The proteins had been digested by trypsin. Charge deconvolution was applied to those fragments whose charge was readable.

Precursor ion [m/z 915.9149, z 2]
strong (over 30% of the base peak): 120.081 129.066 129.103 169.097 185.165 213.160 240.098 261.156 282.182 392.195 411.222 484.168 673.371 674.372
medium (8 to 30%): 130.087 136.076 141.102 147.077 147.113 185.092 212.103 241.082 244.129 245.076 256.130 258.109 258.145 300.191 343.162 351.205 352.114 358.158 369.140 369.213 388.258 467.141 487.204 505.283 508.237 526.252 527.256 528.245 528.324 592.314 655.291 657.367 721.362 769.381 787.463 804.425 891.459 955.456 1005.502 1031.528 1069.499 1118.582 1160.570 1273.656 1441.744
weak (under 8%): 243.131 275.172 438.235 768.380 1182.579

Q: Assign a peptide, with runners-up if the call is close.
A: EQEDFLNSFEGM[Oxidation]LQK 99%

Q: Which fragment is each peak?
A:
240.098,b2-H2O
484.168,b4-H2O
129.103,y1-H2O
120.081,immonium F
1005.502,y9-CH4SO
147.113,y1
258.109,b2
1069.499,y9
592.314,y5
369.140,b3-H2O
891.459,y8-CH4SO
721.362,y6
955.456,y8
241.082,b2-NH3
130.087,y1-NH3
1118.582,y10-CH4SO
388.258,y3
258.145,y2-NH3
526.252,y9-H2O 2+
804.425,y7-CH4SO
275.172,y2
1182.579,y10

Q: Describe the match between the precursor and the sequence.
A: The mass error is +0.6 ppm, as the calculated m/z is 915.9144.

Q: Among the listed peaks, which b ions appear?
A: b2.